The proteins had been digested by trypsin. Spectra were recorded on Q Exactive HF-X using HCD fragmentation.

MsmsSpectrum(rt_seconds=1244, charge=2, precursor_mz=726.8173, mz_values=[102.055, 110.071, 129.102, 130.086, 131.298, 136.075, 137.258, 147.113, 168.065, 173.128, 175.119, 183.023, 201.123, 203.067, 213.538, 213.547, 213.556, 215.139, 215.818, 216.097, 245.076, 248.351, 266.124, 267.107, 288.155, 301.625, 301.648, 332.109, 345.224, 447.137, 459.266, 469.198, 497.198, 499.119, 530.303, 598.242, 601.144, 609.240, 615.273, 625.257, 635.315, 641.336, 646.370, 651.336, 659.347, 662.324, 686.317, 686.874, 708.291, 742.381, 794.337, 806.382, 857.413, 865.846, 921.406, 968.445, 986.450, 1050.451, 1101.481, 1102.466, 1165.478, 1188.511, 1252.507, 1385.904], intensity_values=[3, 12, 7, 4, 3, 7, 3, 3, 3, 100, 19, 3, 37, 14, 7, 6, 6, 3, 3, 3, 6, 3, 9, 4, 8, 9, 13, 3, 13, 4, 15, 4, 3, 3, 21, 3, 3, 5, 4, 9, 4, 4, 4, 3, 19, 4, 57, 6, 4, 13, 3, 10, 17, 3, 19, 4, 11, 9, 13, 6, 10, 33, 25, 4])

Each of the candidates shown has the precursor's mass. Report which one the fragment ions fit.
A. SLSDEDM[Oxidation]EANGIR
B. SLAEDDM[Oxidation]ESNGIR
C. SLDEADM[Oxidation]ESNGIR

A, peptide SLSDEDM[Oxidation]EANGIR. Matched b and y ions per candidate: 12 for A, 6 for B and 6 for C.

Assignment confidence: confident, 99%
Marked peaks: 102.055 = imm. E | 173.128 = a2 | 175.119 = y1 | 201.123 = b2 | 203.067 = internal SD | 245.076 = internal DE | 288.155 = b3 | 332.109 = internal SDE | 345.224 = y3 | 447.137 = internal SDED | 459.266 = y4 | 530.303 = y5 | 641.336 = y6-18 | 659.347 = y6 | 742.381 = y7-64 | 806.382 = y7 | 857.413 = y8-64 | 921.406 = y8 | 986.450 = y9-64 | 1050.451 = y9 | 1101.481 = y10-64 | 1165.478 = y10 | 1188.511 = y11-64 | 1252.507 = y11